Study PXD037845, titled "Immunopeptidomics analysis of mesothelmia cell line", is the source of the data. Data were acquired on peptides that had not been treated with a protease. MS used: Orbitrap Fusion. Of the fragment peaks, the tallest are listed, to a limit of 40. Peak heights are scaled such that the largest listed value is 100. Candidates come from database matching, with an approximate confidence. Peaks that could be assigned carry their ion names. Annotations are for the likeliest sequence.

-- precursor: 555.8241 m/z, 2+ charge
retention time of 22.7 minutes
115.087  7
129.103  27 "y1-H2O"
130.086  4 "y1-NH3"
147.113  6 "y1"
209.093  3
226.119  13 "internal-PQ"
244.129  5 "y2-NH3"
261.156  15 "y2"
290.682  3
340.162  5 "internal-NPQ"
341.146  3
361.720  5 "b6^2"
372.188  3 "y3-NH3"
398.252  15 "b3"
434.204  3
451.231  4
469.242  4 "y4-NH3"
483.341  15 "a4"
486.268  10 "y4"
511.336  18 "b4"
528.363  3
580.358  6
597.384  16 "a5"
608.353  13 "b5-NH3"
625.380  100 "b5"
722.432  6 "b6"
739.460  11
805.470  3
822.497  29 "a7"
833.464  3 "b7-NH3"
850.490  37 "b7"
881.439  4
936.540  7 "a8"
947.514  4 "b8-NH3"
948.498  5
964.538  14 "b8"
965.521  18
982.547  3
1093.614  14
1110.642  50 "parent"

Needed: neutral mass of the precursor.
1109.634 Da. Working: subtract the proton mass 1.00728 from the m/z, then multiply by 2.

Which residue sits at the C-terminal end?
Lysine, i.e. K.

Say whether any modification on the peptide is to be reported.
Modifications to report: none.

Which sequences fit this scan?
RIQINPQNK
Est. probability: 0.99
Competing matches: nothing close

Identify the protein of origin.
Dolichyl-diphosphooligosaccharide--protein glycosyltransferase subunit DAD1 (DAD1, P61803), residues 74 to 82.